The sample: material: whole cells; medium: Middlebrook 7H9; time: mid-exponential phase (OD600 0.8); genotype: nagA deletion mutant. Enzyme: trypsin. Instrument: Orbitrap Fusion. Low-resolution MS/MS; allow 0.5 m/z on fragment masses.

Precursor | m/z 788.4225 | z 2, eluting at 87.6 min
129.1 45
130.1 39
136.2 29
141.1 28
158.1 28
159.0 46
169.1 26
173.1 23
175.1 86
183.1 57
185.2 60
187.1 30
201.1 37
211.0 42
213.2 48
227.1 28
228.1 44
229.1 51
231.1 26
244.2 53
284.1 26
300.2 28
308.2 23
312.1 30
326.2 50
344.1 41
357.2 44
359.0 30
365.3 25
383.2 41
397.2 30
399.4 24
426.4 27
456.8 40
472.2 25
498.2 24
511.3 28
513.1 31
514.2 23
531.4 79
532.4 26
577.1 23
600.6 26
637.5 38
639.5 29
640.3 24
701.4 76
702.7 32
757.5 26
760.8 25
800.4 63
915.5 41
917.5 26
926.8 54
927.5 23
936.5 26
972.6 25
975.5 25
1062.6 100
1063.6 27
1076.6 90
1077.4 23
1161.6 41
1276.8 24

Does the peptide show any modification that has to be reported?
No, none to report.

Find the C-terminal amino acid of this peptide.
R, that is, arginine.

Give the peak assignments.
y1-NH3 = 158.1, y1 = 175.1, b2-H2O = 213.2, y2-H2O = 228.1, b2 = 231.1, b3-H2O = 326.2, b3 = 344.1, b4-H2O = 397.2, y4-H2O = 426.4, y5 = 531.4, y5 isotope = 532.4, y7 = 701.4, y8 = 800.4, y9 = 915.5, y10 = 1062.6, y10 isotope = 1063.6, y11 = 1161.6

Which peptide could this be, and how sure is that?
1. ETLAVFDVGISPTAR	0.99

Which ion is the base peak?
m/z 1062.6 is y10: the last 10 residues (FDVGISPTAR), charge 1+.

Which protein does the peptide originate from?
Ribose transport ATP-binding protein RbsA (MSMEG_3602, A0QYB7), residues 125 to 139.

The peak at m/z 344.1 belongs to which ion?
The annotation at m/z 344.1 is b3, which stands for the first 3 residues (ETL), charge 1+.